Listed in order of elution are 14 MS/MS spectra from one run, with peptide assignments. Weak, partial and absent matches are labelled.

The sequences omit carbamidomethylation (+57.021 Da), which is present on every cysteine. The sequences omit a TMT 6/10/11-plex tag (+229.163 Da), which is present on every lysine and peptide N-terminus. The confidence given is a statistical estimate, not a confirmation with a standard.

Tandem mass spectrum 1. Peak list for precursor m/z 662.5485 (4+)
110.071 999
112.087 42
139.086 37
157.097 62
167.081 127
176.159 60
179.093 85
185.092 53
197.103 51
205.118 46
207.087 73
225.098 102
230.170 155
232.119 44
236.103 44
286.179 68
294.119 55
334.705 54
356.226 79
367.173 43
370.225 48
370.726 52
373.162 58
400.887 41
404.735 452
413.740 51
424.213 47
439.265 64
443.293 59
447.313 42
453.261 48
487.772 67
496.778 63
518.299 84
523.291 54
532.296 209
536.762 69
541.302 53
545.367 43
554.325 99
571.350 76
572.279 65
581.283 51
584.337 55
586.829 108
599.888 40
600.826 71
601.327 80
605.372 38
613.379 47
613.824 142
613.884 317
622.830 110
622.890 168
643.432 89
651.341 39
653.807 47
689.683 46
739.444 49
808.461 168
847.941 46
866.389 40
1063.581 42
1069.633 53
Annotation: 205.118 y2 +VS, 443.293 b2 +RG, 571.350 b3 +Q, 286.179 b3(2+), 334.705 b4(2+) +P, 739.444 b5 +A, 370.225 b5(2+), 581.283 b9(2+), 554.325 b3-17, 808.461 b6-98, 404.735 b6-98(2+), 453.261 b7-98(2+), 496.778 b8-98(2+), 536.762 b8-18(2+), 1063.581 b9-98, 532.296 b9-98(2+), 572.279 b9-18(2+), 600.826 b10-98(2+), 157.097 int. PS-28, 167.081 int. PS-18, 185.092 int. PS, 197.103 int. SH-28, 207.087 int. SH-18, 225.098 int. SH, 110.071 imm(H), 112.087 imm(R-17), 230.170 tag ion, 601.327 b10-98(2+) iso1
Peptide: RGQPAS[+79.9663]PSAHM[+15.9949]VSHSHS[+79.9663]PSVVS, 50%; alternatively RGQPAS[+79.9663]PSAHM[+15.9949]VS[+79.9663]HSHSPSVVS, 15%; alternatively RGQPAS[+79.9663]PSAHM[+15.9949]VSHS[+79.9663]HSPSVVS, 10%; alternatively RGQPAS[+79.9663]PSAHM[+15.9949]VSHSHSPS[+79.9663]VVS, 10%
Protein's organism: Homo sapiens

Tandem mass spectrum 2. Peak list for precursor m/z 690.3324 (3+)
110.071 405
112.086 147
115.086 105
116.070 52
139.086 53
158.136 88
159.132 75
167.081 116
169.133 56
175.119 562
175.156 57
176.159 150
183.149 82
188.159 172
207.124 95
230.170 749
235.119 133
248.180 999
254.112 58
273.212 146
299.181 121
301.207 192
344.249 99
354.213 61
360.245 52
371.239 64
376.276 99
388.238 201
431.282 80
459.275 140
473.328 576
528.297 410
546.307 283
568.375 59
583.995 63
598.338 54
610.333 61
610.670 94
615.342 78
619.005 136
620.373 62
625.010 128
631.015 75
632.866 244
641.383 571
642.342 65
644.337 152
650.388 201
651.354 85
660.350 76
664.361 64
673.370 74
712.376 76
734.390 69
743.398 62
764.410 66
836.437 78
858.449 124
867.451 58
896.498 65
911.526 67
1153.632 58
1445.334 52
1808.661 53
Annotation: 376.276 y1 +K, 473.328 y2 +P, 301.207 b1 +A, 388.238 b2 +S, 459.275 b3 +A, 673.370 y11-98(2+), 528.297 b4-98, 712.376 b6-98, 273.212 a1, 360.245 a2, 431.282 a3, 112.086 imm(R-17), 230.170 tag ion
Peptide: ASAS[+79.9663]PST[+79.9663]SSTSSRPK, 10%; alternatively ASAS[+79.9663]PSTS[+79.9663]STSSRPK, 10%; alternatively ASASPSTSSTS[+79.9663]S[+79.9663]RPK, 5%; alternatively ASAS[+79.9663]PSTSS[+79.9663]TSSRPK, 5%; alternatively other, 70%

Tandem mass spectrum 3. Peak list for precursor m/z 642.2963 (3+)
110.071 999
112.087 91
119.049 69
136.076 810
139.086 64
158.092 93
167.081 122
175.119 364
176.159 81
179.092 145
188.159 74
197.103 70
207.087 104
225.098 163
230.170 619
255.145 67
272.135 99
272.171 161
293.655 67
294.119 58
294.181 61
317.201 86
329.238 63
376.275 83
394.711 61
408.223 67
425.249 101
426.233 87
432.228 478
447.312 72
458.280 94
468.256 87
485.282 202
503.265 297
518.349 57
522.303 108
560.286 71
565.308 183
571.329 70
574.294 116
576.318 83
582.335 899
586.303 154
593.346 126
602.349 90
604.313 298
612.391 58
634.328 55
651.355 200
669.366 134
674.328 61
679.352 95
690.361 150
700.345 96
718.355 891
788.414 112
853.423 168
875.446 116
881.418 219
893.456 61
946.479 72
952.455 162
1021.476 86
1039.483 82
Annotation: 175.119 y1 +R, 485.282 y4 +PVN, 582.335 y5 +P, 317.201 b1 +S, 432.228 b2 +D, 503.265 b3 +A, 604.313 b4 +T, 718.355 b5 +N, 881.418 b6 +Y, 952.455 b7 +A, 1039.483 b8 +S, 158.092 y1-17, 272.135 y2-17, 468.256 y4-17, 565.308 y5-17, 651.355 y6-98, 788.414 y7-98, 394.711 y7-98(2+), 875.446 y8-98, 946.479 y9-98, 586.303 b4-18, 700.345 b5-18, 1021.476 b8-18, 576.318 a4, 690.361 a5, 853.423 a6, 197.103 int. SH-28, 207.087 int. SH-18, 225.098 int. SH, 294.181 int. PPV, 408.223 int. PPVN, 110.071 imm(H), 112.087 imm(R-17), 136.076 imm(Y), 230.170 tag ion
Peptide: SDATNYASHS[+79.9663]PPVNR, 98%
Elemental formula: C75[13C]4H123N23[15N]O30P
Intensity explained: 78%
Protein's organism: Homo sapiens

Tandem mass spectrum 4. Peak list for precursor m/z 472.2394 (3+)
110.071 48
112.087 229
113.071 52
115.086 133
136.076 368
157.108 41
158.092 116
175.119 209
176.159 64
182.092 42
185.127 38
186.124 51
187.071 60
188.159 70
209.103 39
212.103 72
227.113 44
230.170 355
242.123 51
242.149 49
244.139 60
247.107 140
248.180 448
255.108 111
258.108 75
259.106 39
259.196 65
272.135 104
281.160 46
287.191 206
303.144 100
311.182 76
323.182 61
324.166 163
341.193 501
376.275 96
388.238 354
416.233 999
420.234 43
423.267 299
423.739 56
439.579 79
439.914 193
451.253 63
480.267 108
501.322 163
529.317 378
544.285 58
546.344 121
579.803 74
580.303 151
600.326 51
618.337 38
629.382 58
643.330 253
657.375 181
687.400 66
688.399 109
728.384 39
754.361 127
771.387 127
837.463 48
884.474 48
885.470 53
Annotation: 175.119 y1 +R, 287.191 b1 +G, 416.233 b2 +E, 529.317 b3 +L, 657.375 b4 +Q, 157.108 y1-18, 158.092 y1-17, 244.139 y2-98, 341.193 y3-98, 451.253 y7-98(2+), 259.196 a1, 388.238 a2, 501.322 a3, 629.382 a4, 439.579 prec-98(3+), 242.149 int. LQ, 112.087 imm(R-17), 136.076 imm(Y), 230.170 tag ion
Peptide: GELQYRPS[+79.9663]R, 99%
Elemental formula: C55[13C]4H97N17[15N]O20P
Intensity explained: 51%
Protein's organism: Homo sapiens

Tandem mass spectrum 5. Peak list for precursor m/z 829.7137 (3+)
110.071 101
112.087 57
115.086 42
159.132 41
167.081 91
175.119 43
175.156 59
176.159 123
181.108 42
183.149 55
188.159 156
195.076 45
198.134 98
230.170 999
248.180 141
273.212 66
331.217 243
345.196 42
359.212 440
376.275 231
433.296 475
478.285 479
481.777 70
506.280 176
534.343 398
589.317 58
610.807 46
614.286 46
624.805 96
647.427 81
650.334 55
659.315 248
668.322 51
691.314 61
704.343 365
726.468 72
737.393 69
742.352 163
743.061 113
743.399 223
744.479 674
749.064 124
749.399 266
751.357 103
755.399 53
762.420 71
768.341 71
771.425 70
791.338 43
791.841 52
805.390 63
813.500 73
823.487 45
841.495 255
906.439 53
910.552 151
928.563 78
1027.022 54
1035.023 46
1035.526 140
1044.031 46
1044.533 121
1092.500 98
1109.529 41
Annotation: 376.275 y1 +K, 433.296 y2 +G, 534.343 y3 +T, 647.427 y4 +L, 744.479 y5 +P, 359.212 b1 +E, 506.280 b2 +F, 768.341 b4 +M[+15.9949]D, 726.468 y5-18, 813.500 y6-98, 910.552 y7-98, 589.317 b3-64, 704.343 b4-64, 805.390 b5-64, 906.439 b6-64, 1092.500 b8-64, 691.314 b10-98(2+), 331.217 a1, 478.285 a2, 112.087 imm(R-17), 230.170 tag ion
Peptide: EFM[+15.9949]DTTGERS[+79.9663]PS[+79.9663]PLTGK, 50%; alternatively EFM[+15.9949]DT[+79.9663]TGERSPS[+79.9663]PLTGK, 25%; alternatively EFM[+15.9949]DTT[+79.9663]GERSPS[+79.9663]PLTGK, 10%; alternatively EFM[+15.9949]DT[+79.9663]TGERS[+79.9663]PSPLTGK, 5%
Protein's organism: Homo sapiens

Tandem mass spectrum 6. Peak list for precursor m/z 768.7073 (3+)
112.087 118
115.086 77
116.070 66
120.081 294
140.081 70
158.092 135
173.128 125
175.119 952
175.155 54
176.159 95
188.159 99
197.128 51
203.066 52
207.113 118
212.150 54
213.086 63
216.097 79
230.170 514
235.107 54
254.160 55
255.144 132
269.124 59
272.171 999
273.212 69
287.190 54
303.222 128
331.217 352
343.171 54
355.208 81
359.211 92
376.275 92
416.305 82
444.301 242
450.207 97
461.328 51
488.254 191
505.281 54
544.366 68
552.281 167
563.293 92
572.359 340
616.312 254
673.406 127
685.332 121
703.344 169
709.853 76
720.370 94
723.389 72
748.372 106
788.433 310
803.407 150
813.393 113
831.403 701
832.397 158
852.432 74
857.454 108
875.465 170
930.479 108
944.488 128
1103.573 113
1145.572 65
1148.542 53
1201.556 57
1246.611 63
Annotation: 175.119 y1 +R, 272.171 y2 +P, 331.217 b1 +T, 444.301 b2 +L, 572.359 b3 +Q, 673.406 b4 +T, 788.433 b5 +D, 875.465 b6 +S, 1103.573 b8 +ID, 158.092 y1-17, 254.160 y2-18, 255.144 y2-17, 355.208 y3-98, 552.281 y9-98(2+), 709.853 y12-98(2+), 857.454 b6-18, 303.222 a1, 416.305 a2, 544.366 a3, 203.066 int. DS, 207.113 int. SF-28, 235.107 int. SF, 112.087 imm(R-17), 120.081 imm(F), 230.170 tag ion
Peptide: TLQTDSIDSFETQRT[+79.9663]PR, 95%
Elemental formula: C91[13C]4H156N26[15N]O37P
Intensity explained: 58%
Protein's organism: Homo sapiens

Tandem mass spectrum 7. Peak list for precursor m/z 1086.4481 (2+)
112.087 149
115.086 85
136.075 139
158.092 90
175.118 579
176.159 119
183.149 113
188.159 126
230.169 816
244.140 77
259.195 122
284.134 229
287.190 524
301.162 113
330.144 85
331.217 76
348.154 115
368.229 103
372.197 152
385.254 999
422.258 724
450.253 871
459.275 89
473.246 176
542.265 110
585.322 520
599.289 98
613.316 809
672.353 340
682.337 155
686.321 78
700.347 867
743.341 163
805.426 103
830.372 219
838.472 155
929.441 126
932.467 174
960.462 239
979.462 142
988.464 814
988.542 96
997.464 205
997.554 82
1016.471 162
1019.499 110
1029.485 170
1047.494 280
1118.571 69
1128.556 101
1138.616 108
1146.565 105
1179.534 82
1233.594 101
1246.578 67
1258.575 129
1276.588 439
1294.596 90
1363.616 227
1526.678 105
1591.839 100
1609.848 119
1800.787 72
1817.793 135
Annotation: 175.118 y1 +R, 287.190 b1 +G, 450.253 b2 +Y, 613.316 b3 +Y, 700.347 b4 +S, 960.462 b6 +PY, 1047.494 b7 +S, 1146.565 b8 +V, 1233.594 b9 +S, 158.092 y1-17, 244.140 y2-98, 301.162 y3-98, 372.197 y4-98, 473.246 y5-98, 682.337 b4-18, 1029.485 b7-18, 1128.556 b8-18, 259.195 a1, 422.258 a2, 585.322 a3, 672.353 a4, 932.467 a6, 1019.499 a7, 1118.571 a8, 330.144 int. YSP-18, 348.154 int. YSP, 112.087 imm(R-17), 136.075 imm(Y), 230.169 tag ion
Peptide: GYYSPYSVSGS[+79.9663]GSTAGS[+79.9663]R, 50%; alternatively GYYSPYSVSGSGS[+79.9663]TAGS[+79.9663]R, 40%
Protein's organism: Homo sapiens

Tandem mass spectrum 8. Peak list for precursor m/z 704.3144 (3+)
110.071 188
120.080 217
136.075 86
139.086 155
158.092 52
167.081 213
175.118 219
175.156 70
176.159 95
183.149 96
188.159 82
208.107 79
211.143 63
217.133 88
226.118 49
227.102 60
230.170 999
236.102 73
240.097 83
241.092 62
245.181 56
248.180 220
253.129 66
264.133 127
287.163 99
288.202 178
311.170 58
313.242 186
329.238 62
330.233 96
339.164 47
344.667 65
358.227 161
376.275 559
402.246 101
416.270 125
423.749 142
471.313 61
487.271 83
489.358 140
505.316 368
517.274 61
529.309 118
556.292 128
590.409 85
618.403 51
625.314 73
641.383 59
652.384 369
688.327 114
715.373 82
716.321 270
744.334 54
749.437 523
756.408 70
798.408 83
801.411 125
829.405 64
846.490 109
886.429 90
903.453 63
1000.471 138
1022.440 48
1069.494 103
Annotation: 376.275 y1 +K, 505.316 y2 +E, 652.384 y3 +F, 749.437 y4 +P, 846.490 y5 +P, 423.749 y5(2+), 358.227 b1 +Q, 487.271 b2 +E, 556.292 b3-98, 716.321 b4-98, 829.405 b5-98, 886.429 b6-98, 1000.471 b7-98, 330.233 a1, 120.080 imm(F), 230.170 tag ion
Peptide: QES[+79.9663]CLGNS[+79.9663]PPFEK, 99%
Elemental formula: C79[13C]8H139N19[15N]2O33P2S
Intensity explained: 48%
Protein's organism: Homo sapiens

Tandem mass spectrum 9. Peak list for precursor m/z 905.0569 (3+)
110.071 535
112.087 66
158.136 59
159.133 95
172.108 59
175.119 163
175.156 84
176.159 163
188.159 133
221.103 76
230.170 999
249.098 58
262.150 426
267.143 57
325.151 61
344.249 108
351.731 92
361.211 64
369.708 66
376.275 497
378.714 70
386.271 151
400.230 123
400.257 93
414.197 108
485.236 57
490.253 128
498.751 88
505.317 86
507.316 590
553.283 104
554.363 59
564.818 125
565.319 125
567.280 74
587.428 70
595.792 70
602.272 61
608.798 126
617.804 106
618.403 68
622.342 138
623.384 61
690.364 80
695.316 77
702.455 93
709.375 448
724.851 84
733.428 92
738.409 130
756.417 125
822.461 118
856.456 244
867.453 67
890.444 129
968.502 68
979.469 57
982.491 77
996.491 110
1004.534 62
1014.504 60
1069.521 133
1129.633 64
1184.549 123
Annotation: 376.275 y1 +K, 507.316 y2 +M, 622.342 y3 +D, 709.375 y4 +S, 822.461 y5 +I, 982.491 y6 +C, 1069.521 y7 +S, 1184.549 y8 +D, 386.271 b1 +R, 554.363 b3-98, 756.417 b5-98, 378.714 b5-98(2+), 1014.504 b7-98, 110.071 imm(H), 112.087 imm(R-17), 230.170 tag ion
Peptide: RVS[+79.9663]SDEEHT[+79.9663]VDSCISDMK, 50%; alternatively RVSS[+79.9663]DEEHT[+79.9663]VDSCISDMK, 50%
Protein's organism: Homo sapiens

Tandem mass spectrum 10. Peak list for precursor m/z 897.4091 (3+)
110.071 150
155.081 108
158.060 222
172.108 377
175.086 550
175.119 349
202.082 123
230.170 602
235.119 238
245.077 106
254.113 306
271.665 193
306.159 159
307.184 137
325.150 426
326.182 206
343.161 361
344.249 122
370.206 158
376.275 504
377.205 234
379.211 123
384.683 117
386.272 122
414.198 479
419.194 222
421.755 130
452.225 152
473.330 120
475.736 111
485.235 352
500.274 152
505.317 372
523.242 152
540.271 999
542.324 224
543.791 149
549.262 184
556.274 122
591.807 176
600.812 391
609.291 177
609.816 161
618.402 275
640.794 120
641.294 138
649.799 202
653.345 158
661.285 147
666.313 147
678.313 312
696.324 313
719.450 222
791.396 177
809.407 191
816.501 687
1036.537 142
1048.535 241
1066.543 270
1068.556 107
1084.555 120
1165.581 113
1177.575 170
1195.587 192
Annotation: 175.119 y1 +R, 306.159 y2 +M, 540.271 y4 +PH, 386.272 b1 +R, 384.683 b5(2+), 549.262 b8(2+) +SLE, 649.799 b10(2+) +SN, 523.242 y4-17, 609.291 y5-98, 696.324 y6-98, 809.407 y7-98, 1066.543 y10-98, 1195.587 y11-98, 542.324 b3-98, 271.665 b3-98(2+), 307.184 b4-98(2+), 379.211 b6-98(2+), 419.194 b6-18(2+), 475.736 b7-18(2+), 500.274 b8-98(2+), 543.791 b9-98(2+), 600.812 b10-98(2+), 640.794 b10-18(2+), 325.150 int. NVE-18, 343.161 int. NVE, 110.071 imm(H), 230.170 tag ion, 641.294 b10-18(2+) iso1
Peptide: RSS[+79.9663]AGSLESNVEGSIISS[+79.9663]PHMR, 75%; alternatively RS[+79.9663]SAGSLESNVEGSIISS[+79.9663]PHMR, 20%
Protein's organism: Homo sapiens

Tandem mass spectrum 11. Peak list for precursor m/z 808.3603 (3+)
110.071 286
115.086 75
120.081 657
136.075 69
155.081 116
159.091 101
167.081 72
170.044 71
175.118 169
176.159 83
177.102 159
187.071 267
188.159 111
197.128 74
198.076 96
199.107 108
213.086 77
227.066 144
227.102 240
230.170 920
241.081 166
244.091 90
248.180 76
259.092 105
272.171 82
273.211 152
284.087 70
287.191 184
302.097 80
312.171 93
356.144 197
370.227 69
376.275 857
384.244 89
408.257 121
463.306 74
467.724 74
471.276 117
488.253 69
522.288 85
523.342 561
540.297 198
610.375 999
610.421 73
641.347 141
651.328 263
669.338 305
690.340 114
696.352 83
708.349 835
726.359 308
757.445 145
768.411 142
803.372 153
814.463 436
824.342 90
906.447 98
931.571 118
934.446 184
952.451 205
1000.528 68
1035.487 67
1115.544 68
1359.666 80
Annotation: 376.275 y1 +K, 523.342 y2 +F, 610.375 y3 +S, 757.445 y4 +F, 814.463 y5 +G, 1000.528 y7 +GE, 1115.544 y8 +D, 287.191 b1 +G, 384.244 b2 +P, 471.276 b3 +S, 824.342 b6 +S[+79.9663]EG, 540.297 b4-98, 669.338 b5-98, 726.359 b6-98, 952.451 b8-98, 155.081 int. GP, 187.071 int. EG, 199.107 int. PE-28, 227.102 int. PE, 241.081 int. EE-18, 244.091 int. GEG, 259.092 int. EE, 284.087 int. EDG-18, 302.097 int. EDG, 356.144 int. PEE, 120.081 imm(F), 230.170 tag ion
Peptide: GPSS[+79.9663]EGPEEEDGEGFSFK, 95%
Elemental formula: C96[13C]8H154N21[15N]2O41P
Intensity explained: 61%
Protein's organism: Homo sapiens

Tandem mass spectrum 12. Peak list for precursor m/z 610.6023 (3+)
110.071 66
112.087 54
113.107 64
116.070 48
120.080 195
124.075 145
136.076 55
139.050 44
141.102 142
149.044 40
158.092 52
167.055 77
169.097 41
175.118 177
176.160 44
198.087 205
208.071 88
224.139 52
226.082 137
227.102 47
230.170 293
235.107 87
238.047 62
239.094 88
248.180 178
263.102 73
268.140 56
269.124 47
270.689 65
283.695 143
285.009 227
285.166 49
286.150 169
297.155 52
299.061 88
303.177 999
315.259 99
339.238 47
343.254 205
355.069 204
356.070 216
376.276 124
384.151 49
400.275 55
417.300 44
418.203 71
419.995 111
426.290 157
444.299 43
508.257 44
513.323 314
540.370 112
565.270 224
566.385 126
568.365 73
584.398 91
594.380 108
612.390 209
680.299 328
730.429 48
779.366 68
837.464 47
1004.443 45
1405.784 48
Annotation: 175.118 y1 +R, 303.177 y2 +Q, 418.203 y3 +D, 565.270 y4 +F, 680.299 y5 +D, 779.366 y6 +V, 343.254 b1 +L, 444.299 b2 +T, 158.092 y1-17, 285.166 y2-18, 286.150 y2-17, 426.290 b2-18, 513.323 b3-98, 612.390 b4-98, 315.259 a1, 235.107 int. DF-28, 263.102 int. DF, 112.087 imm(R-17), 120.080 imm(F), 230.170 tag ion
Peptide: LTS[+79.9663]VSS[+79.9663]SVDFDQR, 30%; alternatively LTS[+79.9663]VSSS[+79.9663]VDFDQR, 25%; alternatively LTS[+79.9663]VS[+79.9663]SSVDFDQR, 20%; alternatively LTSVS[+79.9663]S[+79.9663]SVDFDQR, 10%; alternatively other, 15%

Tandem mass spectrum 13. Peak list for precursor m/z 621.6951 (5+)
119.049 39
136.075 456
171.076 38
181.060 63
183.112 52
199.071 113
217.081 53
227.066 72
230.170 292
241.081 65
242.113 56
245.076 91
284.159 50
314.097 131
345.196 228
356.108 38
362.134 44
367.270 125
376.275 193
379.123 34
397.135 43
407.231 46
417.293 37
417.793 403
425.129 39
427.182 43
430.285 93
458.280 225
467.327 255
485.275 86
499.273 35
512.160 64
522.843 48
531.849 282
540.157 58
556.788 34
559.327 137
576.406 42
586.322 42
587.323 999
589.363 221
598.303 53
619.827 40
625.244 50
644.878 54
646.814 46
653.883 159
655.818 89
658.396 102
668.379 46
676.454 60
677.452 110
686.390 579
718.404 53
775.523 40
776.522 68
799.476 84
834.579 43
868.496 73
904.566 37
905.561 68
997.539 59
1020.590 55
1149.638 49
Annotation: 376.275 y1 +K, 367.270 y2(2+) +K, 834.579 y3 +T, 417.793 y3(2+), 467.327 y4(2+) +V, 531.849 y5(2+) +E, 589.363 y6(2+) +D, 653.883 y7(2+) +E, 718.404 y8(2+) +E, 345.196 b1 +D, 458.280 b2 +I, 587.323 b3 +E, 686.390 b4 +V, 799.476 b5 +L, 522.843 y5-18(2+), 644.878 y7-18(2+), 668.379 b4-18, 868.496 b6-98, 997.539 b7-98, 430.285 a2, 559.327 a3, 658.396 a4, 217.081 int. ED-28, 227.066 int. ED-18, 245.076 int. ED, 136.075 imm(Y), 230.170 tag ion
Peptide: DIEVLS[+79.9663]EDT[+79.9663]DYEEDEVTKK, 65%; alternatively DIEVLS[+79.9663]EDTDY[+79.9663]EEDEVTKK, 30%
Protein's organism: Homo sapiens

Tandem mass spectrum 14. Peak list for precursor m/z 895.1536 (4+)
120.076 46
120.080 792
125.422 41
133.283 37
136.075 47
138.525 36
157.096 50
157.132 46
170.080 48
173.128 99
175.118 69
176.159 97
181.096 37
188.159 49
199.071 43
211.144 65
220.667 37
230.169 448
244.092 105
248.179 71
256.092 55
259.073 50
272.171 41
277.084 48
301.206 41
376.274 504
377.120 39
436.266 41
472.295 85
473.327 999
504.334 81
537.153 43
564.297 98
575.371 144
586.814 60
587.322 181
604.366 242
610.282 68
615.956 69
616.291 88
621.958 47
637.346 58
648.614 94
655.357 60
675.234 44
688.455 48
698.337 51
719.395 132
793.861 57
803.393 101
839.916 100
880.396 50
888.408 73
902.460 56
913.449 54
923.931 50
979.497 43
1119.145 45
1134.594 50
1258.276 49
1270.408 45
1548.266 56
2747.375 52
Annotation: 376.274 y1 +K, 473.327 y2 +P, 604.366 y3 +M, 719.395 y4 +D, 1134.594 y8, 472.295 b2 +LE, 587.322 b3 +D, 803.393 b5 +SE, 902.460 b6 +V, 698.337 b10(2+), 564.297 b8-98(2+), 244.092 int. QD, 259.073 int. EM[+15.9949]-18, 277.084 int. EM[+15.9949], 120.080 imm(F), 230.169 tag ion
Peptide: LEDSEVRS[+79.9663]VASNQS[+79.9663]EM[+15.9949]EFSSLQDMPK, 40%; alternatively LEDSEVRS[+79.9663]VAS[+79.9663]NQSEM[+15.9949]EFSSLQDMPK, 40%; alternatively other, 20%
Protein's organism: Homo sapiens

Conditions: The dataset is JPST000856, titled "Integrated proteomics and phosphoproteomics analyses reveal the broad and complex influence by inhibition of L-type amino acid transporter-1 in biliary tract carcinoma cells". Derived from Homo sapiens. Cleavage enzyme: trypsin. The experiment used Q Exactive as its mass spectrometer.